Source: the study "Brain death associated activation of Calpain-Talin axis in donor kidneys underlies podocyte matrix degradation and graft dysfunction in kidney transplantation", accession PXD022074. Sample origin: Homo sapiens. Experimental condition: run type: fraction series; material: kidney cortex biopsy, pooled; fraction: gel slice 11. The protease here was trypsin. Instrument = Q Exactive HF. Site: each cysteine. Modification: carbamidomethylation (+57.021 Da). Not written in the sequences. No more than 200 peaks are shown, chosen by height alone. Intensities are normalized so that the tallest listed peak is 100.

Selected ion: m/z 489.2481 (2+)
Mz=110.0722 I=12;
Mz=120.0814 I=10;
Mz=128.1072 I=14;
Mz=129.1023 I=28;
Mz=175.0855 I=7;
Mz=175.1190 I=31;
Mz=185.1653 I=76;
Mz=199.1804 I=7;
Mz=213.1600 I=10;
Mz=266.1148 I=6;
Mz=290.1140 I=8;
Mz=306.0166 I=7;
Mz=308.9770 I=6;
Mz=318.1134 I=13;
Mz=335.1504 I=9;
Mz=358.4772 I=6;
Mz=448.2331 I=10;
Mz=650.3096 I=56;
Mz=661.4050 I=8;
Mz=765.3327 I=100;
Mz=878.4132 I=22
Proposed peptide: VLDW(+15.99)ICR
Reliability: fairly high
Other possibilities: none
Modified residues: oxidation on W4 | Chemical formula: C43H68N12O12S | Calculated mass: 976.4800 Da | Intensity explained: 70% | Source protein: Phosphoenolpyruvate carboxykinase [GTP], mitochondrial (PCK2, Q16822) | Species: Homo sapiens | Observed mass: 976.482 Da | Order not fixed by the main ion series: none
Assigned peaks: y1 (175.12) | a2 (185.17) | b2 (213.16) | y2 (335.15) | y3 (448.23) | y4 (650.31) | y5 (765.33) | y6 (878.41)